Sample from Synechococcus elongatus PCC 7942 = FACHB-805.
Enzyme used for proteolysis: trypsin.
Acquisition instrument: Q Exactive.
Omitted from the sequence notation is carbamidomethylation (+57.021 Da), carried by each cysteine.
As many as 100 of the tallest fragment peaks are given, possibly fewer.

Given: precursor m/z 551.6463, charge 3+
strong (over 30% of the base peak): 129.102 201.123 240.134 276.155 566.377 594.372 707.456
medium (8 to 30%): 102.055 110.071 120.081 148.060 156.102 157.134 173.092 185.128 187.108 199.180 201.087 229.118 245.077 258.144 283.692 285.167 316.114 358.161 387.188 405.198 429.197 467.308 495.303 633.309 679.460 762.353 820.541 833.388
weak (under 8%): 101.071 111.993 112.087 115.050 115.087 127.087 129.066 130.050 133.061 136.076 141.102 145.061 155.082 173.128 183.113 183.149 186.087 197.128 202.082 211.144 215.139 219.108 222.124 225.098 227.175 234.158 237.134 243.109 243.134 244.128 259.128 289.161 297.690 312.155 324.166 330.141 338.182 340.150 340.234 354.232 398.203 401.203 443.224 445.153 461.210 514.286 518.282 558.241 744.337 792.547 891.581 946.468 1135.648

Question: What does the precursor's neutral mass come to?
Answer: Taking the proton mass 1.00728 off the m/z and then multiplying by 3 gives 1651.917 Da.

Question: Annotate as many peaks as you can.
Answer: 101.071 a2, 102.055 immonium E, 112.087 immonium R-NH3, 129.066 b2, 130.050 y1-H2O, 148.060 y1, 258.144 y2-H2O, 259.128 y2-NH3, 276.155 y2, 285.167 b3, 297.690 b6^2+, 316.114 int AED, 340.150 int EDI-H2O, 354.232 b7^2+, 358.161 int EDI, 387.188 y3-H2O, 405.198 y3, 429.197 int IAED, 467.308 a5, 495.303 b5, 518.282 y4, 566.377 a6, 594.372 b6, 633.309 y5, 679.460 a7, 707.456 b7, 744.337 y6-H2O, 762.353 y6, 792.547 a8, 820.541 b8, 833.388 y7, 891.581 b9, 946.468 y8, 1135.648 b11

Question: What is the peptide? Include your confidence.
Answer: AGRPLVIIAEDIEKE, probability 0.99

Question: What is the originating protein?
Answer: Chaperonin GroEL (groEL, P22879), residues 242 to 256; the same sequence is also encoded elsewhere (other genes: 1).